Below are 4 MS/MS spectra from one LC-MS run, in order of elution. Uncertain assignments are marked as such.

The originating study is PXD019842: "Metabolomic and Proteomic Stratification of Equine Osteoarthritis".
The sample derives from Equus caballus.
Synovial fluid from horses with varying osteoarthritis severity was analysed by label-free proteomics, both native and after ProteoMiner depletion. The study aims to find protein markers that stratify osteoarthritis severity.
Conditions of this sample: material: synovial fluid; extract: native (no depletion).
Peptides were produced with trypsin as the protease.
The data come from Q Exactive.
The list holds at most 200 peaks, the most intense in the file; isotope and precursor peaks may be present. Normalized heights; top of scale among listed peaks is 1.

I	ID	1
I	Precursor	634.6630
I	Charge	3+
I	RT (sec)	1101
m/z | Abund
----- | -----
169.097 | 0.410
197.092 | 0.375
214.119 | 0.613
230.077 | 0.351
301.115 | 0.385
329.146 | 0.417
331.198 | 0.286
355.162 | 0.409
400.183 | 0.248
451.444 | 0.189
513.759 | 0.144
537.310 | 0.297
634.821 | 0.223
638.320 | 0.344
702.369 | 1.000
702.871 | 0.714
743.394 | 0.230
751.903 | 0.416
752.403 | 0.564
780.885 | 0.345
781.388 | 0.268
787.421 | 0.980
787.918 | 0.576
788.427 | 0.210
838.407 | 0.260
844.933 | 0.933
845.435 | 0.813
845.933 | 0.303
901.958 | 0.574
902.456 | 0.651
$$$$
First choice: VNDAVTNDRVQ[+0.9840]TTRPSK, 75%; alternatively VNDAVTN[+0.9840]DRVQTTRPSK, 5%
Neutral mass: 1900.967 Da
Fragment annotation under the best match: 702.369 is y12++; 787.421 is y14++; 844.933 is y15++; 845.435 is y15++ iso1; 702.871 is y12++ iso1; 902.456 is y16++ iso1; 214.119 is b2+; 787.918 is y14++ iso1; 901.958 is y16++; 752.403 is y13++ iso1; 329.146 is b3+; 751.903 is y13++; 301.115 is int. NDA; 197.092 is b2-NH3+; 230.077 is int. ND; 845.933 is y15++ iso2; 537.310 is y9++; 331.198 is y3+; 400.183 is b4+; 743.394 is y13-NH3++; 788.427 is y14++ iso2

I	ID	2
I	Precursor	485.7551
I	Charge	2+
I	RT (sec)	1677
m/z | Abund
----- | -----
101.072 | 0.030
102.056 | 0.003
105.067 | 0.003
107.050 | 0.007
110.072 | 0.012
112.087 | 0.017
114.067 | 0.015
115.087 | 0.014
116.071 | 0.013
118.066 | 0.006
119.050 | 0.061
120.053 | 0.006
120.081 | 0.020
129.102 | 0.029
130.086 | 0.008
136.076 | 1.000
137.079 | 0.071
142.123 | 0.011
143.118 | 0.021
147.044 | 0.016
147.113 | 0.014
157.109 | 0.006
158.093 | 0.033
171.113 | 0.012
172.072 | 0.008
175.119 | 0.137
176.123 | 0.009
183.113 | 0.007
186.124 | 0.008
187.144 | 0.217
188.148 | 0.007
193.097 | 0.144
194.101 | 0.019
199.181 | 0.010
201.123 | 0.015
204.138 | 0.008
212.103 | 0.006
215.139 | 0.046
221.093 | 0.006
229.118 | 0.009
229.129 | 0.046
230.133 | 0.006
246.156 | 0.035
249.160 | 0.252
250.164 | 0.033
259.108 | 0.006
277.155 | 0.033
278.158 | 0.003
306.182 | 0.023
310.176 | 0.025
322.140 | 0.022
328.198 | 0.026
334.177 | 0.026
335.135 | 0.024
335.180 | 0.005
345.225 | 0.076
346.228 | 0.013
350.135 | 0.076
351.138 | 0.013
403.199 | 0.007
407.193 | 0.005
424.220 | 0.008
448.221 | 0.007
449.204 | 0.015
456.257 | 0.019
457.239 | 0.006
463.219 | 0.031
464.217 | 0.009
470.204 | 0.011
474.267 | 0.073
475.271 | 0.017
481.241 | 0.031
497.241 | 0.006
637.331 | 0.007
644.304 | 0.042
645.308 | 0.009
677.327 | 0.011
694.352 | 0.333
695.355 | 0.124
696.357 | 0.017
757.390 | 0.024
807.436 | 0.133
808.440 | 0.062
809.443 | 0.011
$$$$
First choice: no confident match
Neutral mass: 969.496 Da

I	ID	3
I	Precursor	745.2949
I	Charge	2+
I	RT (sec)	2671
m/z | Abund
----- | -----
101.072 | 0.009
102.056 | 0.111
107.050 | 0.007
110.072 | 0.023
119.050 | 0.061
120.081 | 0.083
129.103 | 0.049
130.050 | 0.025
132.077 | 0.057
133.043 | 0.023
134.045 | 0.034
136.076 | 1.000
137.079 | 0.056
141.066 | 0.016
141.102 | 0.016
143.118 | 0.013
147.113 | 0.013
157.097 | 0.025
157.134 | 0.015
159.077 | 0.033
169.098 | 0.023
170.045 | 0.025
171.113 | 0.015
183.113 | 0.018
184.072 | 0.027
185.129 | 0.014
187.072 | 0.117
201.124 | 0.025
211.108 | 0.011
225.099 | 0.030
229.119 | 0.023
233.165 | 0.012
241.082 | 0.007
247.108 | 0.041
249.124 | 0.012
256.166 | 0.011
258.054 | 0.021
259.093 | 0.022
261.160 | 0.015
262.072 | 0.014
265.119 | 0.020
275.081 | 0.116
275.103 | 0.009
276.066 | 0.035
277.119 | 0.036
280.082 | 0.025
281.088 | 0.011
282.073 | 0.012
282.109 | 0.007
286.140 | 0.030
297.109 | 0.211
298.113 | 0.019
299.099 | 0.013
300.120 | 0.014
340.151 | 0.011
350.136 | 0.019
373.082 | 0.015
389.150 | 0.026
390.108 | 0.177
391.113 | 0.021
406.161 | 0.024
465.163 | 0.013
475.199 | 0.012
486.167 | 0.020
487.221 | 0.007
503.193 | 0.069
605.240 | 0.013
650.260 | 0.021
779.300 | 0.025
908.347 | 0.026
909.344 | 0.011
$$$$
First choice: NC[+57.0215]DLFEEVGEYD, 99%
Monoisotopic mass: 1488.5715 Da; Matched intensity: 81%; Bond coverage: 8 of 11; Neutral mass: 1488.575 Da; Specificity: one end was not made by the enzyme
Fragment annotation: 136.076 is imm. Y; 297.109 is y2+; 390.108 is b3+; 187.072 is int. GE; 275.081 is b2+; 102.056 is imm. E; 120.081 is imm. F; 503.193 is b4+; 137.079 is imm. Y iso1; 129.103 is int. VG-CO; 277.119 is int. FE; 276.066 is int. C[+57.0215]D; 134.045 is y1+; 159.077 is int. GE-CO; 286.140 is int. EVG; 389.150 is int. C[+57.0215]DL; 908.347 is b7+; 157.097 is int. VG; 201.124 is int. DL-CO; 779.300 is b6+; 406.161 is int. FEE; 229.119 is int. DL; 133.043 is imm. C(cam); 259.093 is int. EE; 391.113 is b3+ iso1; 258.054 is b2-NH3+; 650.260 is b5+; 486.167 is b4-NH3+; 298.113 is y2+ iso1; 350.136 is int. GEY; 373.082 is b3-NH3+; 261.160 is int. LF; 465.163 is y4-H2O+; 249.124 is int. FE-CO; 475.199 is a4+; 233.165 is int. LF-CO; 909.344 is b7+ iso1; 241.082 is int. EE-H2O

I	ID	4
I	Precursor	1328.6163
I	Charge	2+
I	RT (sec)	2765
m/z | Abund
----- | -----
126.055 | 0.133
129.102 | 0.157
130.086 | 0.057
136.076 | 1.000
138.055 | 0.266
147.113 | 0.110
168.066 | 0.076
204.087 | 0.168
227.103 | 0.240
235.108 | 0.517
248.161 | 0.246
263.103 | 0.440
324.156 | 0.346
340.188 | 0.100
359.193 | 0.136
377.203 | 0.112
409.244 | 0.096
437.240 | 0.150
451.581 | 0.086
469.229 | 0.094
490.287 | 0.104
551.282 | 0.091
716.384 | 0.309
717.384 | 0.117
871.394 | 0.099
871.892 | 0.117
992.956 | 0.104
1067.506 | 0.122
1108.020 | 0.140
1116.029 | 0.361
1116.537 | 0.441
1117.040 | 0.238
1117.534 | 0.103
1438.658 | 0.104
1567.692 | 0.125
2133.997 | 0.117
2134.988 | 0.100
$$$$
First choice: DFYPPEINIEWQSNGQPELETK with a sodium ion in place of a proton (+21.982 Da) (unlocalised), 40%
Neutral mass: 2655.218 Da
Fragment annotation: 136.076 is imm. Y; 235.108 is a2+; 1116.537 is y19++ iso1; 263.103 is b2+; 1116.029 is y19++; 324.156 is int. PPE; 716.384 is y6+; 248.161 is y2+; 227.103 is int. PE; 1117.040 is y19++ iso2; 129.102 is y1-H2O+; 437.240 is int. PPEI; 359.193 is y3-H2O+; 1567.692 is y13+; 1067.506 is y18++; 2133.997 is y18+; 717.384 is y6+ iso1; 377.203 is y3+; 147.113 is y1+; 490.287 is y4+; 1117.534 is y19++ iso3; 340.188 is int. PEI; 2134.988 is y18+ iso1; 469.229 is int. PELE; 551.282 is int. PPEIN; 130.086 is y1-NH3+